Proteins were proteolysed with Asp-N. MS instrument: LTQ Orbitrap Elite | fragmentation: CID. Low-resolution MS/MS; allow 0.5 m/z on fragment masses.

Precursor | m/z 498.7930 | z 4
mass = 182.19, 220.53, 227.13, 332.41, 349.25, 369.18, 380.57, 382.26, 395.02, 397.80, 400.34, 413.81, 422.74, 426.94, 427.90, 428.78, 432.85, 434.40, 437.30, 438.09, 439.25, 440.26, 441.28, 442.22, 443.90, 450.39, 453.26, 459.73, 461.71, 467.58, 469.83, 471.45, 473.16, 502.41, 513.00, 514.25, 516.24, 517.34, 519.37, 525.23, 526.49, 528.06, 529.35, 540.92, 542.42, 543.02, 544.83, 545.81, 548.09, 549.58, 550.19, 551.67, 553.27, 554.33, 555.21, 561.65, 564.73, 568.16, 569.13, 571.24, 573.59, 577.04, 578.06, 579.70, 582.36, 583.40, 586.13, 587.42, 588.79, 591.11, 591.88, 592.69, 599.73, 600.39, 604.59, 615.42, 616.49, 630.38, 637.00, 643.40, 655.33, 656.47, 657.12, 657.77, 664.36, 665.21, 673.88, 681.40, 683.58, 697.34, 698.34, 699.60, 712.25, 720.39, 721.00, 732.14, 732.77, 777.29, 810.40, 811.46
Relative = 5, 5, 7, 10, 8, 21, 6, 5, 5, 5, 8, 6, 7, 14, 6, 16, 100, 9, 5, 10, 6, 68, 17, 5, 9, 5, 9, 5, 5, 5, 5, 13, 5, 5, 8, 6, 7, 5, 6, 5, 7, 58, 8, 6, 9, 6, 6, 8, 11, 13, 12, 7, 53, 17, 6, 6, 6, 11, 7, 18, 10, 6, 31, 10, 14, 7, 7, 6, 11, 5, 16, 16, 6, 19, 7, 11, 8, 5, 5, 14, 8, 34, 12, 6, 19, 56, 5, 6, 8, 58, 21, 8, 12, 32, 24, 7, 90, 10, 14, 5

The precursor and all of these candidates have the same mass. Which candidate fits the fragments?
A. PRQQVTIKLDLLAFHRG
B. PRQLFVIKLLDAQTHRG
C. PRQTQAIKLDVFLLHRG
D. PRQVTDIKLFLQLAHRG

Choice D, PRQVTDIKLFLQLAHRG.

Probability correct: 99%
Interpreted peaks:
  369.18 y3
  382.26 b3
  432.85 y11 3+
  440.26 y4
  441.28 y4 iso1
  453.26 a4
  471.45 y8 2+
  528.06 y9 2+
  553.27 y5
  554.33 y5 iso1
  582.36 b5
  583.40 b5 iso1
  591.88 y10 2+
  656.47 b11 2+
  664.36 y6-NH3
  681.40 y6
  697.34 b6
  698.34 b6 iso1
  720.39 b12 2+
  810.40 b7
  811.46 b7 iso1